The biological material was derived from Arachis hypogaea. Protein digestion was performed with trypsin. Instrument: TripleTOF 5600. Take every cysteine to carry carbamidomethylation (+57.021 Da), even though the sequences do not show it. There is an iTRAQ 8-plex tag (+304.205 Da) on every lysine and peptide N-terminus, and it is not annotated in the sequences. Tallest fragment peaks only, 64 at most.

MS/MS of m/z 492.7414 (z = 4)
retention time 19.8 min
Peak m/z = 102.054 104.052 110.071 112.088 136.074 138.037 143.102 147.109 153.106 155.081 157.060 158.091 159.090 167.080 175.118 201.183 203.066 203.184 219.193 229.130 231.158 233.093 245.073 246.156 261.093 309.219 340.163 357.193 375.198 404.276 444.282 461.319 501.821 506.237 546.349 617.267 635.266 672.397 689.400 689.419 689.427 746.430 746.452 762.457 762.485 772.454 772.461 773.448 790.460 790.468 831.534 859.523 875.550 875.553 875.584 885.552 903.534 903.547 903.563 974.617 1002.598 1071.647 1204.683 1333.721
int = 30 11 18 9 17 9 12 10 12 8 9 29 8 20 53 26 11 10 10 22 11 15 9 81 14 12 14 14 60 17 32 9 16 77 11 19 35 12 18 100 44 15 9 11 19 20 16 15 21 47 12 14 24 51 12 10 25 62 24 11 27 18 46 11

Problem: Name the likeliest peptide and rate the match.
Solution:
* RIDTLVSDEEMEAR [very high]

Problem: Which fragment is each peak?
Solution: 102.05 Imm-E, 104.05 Imm-M, 112.09 Imm-R-17, 158.09 y1-17, 175.12 y1, 203.07 SD internal, 229.13 y2-17, 231.16 b1^2, 246.16 y2, 357.19 y3-18, 375.20 y3, 461.32 b1, 501.82 b6^2, 506.24 y4, 617.27 y5-18, 672.40 b3-17, 689.43 b3, 772.46 b4-18, 773.45 b4-17, 790.47 b4, 885.55 b5-18, 903.56 b5, 1071.65 b7-18, 1204.68 b8, 1333.72 b9